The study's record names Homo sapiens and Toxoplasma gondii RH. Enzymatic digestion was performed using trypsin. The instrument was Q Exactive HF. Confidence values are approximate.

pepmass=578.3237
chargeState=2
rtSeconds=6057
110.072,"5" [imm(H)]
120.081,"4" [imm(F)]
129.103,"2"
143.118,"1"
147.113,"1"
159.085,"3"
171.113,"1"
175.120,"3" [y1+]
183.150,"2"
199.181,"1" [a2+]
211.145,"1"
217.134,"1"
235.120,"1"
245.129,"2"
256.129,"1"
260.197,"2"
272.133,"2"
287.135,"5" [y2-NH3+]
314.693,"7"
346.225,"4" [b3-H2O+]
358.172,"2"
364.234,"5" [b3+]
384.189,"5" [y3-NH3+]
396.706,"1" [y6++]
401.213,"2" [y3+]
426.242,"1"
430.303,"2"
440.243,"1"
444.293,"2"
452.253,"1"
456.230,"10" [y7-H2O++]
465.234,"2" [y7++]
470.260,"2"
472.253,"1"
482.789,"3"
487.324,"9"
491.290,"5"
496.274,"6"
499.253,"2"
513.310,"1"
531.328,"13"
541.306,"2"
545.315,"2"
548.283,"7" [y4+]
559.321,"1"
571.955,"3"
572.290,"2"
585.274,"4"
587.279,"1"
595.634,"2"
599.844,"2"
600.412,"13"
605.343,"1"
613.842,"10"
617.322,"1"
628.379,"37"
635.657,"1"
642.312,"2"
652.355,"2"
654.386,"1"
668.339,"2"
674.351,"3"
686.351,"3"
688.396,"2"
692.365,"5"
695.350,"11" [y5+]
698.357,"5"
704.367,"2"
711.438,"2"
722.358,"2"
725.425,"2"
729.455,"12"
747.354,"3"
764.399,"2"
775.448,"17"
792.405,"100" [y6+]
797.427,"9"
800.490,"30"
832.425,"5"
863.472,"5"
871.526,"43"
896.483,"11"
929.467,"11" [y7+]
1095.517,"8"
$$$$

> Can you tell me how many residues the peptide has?
It contains 9 residues.

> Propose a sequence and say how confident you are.
LIHPFFPER
Confidence in the match: 99%

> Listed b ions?
b3.